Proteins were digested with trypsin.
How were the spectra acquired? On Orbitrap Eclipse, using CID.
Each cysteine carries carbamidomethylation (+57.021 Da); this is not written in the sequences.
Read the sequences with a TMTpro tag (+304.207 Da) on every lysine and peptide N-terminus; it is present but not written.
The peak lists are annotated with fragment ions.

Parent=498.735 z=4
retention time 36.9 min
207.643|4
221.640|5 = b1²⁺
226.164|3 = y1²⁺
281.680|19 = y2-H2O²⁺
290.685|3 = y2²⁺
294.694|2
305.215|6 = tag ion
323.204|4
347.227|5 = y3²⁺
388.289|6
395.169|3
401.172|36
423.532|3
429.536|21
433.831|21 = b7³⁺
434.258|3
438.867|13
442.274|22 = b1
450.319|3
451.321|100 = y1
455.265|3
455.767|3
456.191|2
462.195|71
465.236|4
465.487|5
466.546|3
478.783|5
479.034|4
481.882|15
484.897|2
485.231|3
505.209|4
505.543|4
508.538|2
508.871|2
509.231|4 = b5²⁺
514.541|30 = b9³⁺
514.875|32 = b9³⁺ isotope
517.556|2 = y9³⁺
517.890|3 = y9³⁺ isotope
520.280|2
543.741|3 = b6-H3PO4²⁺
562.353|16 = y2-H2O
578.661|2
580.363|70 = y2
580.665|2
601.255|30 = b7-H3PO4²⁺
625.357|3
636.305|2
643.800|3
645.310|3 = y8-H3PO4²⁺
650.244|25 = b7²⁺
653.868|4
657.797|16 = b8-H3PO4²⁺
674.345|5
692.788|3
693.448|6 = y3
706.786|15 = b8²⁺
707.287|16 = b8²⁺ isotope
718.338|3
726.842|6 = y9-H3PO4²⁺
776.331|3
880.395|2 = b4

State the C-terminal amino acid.
K, that is, lysine.

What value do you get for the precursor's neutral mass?
1990.911 Da, calculated as (m/z − 1.00728) × 4.

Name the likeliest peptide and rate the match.
HYCDHS[Phospho]DIEK 0.99

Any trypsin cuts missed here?
None present.

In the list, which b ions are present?
b1, b4, b5, b7, b8 and b9.